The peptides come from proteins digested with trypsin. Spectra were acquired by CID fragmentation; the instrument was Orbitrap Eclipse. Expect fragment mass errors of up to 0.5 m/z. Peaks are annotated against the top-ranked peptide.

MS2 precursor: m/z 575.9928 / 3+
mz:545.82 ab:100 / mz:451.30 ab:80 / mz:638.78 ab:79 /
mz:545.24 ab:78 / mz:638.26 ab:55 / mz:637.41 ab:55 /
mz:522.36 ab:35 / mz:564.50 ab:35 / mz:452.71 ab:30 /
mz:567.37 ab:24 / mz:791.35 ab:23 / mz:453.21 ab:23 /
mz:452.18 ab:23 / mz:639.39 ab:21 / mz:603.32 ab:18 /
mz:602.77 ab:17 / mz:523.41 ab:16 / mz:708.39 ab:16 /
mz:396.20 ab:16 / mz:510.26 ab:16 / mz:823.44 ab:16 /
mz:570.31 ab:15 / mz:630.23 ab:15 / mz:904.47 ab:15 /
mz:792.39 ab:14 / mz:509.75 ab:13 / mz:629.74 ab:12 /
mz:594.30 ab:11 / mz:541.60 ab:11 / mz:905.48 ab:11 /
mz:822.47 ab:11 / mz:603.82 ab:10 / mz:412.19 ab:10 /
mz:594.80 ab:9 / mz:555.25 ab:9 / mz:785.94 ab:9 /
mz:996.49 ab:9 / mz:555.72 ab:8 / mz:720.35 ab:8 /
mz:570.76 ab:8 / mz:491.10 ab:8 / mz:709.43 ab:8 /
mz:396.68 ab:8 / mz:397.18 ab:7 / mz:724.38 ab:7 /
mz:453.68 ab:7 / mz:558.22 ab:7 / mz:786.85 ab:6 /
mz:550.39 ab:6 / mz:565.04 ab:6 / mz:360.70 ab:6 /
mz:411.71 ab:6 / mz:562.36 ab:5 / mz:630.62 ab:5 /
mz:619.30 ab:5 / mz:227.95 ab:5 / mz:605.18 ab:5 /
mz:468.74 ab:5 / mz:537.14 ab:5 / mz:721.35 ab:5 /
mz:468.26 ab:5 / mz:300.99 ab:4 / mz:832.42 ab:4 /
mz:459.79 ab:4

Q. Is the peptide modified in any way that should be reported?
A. Yes: a TMTpro tag on the N-terminus and a TMTpro tag on K12.

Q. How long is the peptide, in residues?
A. Residue count: 12.

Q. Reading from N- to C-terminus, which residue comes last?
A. Lysine, written K.

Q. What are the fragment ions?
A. 451.30 = y1; 522.36 = y2; 637.41 = y3; 708.39 = y4; 822.47 = y5; 411.71 = y5 2+; 468.74 = y6 2+; 720.35 = b5; 791.35 = b6; 396.20 = b6 2+; 904.47 = b7; 452.71 = b7 2+; 510.26 = b8 2+; 545.24 = b9 2+; 602.77 = b10 2+; 638.78 = b11 2+; 619.30 = y3-H2O; 570.31 = prec-H2O 3+; 452.18 = y1 iso1; 523.41 = y2 iso1; 709.43 = y4 iso1; 721.35 = b5 iso1; 792.39 = b6 iso1

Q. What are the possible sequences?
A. [+304.2071]-GETGAALNADAK[+304.2071]
Confidence: firm, 99%

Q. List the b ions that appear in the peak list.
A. b5, b6, b7, b8, b9, b10 and b11.